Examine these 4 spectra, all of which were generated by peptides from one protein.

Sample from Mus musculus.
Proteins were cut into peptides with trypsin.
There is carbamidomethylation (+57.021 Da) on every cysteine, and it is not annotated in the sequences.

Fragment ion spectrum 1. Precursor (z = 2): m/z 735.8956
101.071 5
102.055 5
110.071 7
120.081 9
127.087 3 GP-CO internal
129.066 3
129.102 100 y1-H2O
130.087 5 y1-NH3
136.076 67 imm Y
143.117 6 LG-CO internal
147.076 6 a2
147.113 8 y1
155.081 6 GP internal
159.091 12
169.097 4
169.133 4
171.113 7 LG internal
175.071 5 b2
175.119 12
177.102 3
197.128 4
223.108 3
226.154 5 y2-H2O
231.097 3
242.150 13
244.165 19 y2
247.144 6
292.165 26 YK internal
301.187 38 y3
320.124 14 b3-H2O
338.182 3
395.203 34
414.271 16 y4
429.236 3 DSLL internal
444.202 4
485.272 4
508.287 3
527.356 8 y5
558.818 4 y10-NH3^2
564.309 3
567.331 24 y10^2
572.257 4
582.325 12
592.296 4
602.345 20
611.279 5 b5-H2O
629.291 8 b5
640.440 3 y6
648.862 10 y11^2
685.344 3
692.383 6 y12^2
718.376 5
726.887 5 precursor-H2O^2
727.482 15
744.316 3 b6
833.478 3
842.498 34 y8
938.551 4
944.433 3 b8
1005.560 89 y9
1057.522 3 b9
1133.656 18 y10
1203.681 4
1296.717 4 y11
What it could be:
  SSYKYDSLLLGPK	99%

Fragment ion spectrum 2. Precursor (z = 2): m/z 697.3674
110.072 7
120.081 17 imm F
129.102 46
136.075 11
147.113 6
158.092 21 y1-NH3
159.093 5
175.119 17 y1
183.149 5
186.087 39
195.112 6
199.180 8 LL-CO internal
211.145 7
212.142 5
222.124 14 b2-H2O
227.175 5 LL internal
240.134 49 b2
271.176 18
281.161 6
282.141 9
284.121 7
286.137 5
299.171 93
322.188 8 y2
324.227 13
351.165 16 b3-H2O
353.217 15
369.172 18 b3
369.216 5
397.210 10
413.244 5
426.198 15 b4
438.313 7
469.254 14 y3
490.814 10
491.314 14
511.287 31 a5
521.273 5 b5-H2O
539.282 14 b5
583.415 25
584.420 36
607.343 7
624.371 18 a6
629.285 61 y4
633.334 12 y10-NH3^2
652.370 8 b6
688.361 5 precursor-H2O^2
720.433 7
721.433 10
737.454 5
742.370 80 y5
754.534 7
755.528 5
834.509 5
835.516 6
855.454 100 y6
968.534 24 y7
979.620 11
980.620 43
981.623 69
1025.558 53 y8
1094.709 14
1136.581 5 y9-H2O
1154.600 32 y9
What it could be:
  [Gln->pyro-Glu]-QKEGLLLCFFR	99%

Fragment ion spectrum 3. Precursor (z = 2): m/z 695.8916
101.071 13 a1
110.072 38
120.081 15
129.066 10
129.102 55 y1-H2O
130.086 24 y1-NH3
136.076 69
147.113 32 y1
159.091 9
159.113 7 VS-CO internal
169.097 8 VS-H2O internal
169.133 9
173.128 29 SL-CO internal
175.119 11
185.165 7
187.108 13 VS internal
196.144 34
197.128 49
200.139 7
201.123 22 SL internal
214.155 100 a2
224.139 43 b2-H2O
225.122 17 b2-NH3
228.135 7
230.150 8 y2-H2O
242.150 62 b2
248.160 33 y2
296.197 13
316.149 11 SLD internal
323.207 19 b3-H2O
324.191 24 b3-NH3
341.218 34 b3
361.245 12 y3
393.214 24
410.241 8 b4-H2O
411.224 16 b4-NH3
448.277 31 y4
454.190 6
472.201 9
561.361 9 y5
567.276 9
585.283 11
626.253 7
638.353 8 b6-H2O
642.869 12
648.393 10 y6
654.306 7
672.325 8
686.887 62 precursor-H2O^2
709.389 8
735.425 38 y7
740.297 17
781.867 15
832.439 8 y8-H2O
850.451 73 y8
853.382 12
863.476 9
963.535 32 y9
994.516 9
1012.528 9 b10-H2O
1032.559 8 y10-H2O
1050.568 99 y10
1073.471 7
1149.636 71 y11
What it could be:
  QLVSLDSSLSITK	99%

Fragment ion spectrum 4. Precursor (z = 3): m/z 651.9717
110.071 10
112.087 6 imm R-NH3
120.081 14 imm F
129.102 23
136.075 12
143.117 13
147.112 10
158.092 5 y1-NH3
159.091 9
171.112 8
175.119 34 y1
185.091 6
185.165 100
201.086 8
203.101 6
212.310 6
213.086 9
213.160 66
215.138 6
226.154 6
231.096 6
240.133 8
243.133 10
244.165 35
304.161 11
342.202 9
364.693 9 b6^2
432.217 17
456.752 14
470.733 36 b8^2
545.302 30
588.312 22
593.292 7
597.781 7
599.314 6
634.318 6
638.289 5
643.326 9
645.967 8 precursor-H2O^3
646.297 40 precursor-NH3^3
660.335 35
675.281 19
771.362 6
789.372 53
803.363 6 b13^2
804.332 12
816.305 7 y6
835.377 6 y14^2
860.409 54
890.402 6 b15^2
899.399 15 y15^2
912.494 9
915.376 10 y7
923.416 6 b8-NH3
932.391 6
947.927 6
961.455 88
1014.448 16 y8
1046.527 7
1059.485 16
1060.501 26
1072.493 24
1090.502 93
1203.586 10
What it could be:
  RQEASRPDVVCCFSSR	99%

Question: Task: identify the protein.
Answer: NPC1-like intracellular cholesterol transporter 1 (Npc1l1, Q6T3U4).

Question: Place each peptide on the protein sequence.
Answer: QLVSLDSSLSITK (95-107), SSYKYDSLLLGPK (418-430), RQEASRPDVVCCFSSR (801-816), QKEGLLLCFFR (823-833).

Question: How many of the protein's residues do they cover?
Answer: 53 of its 1333 residues (4%).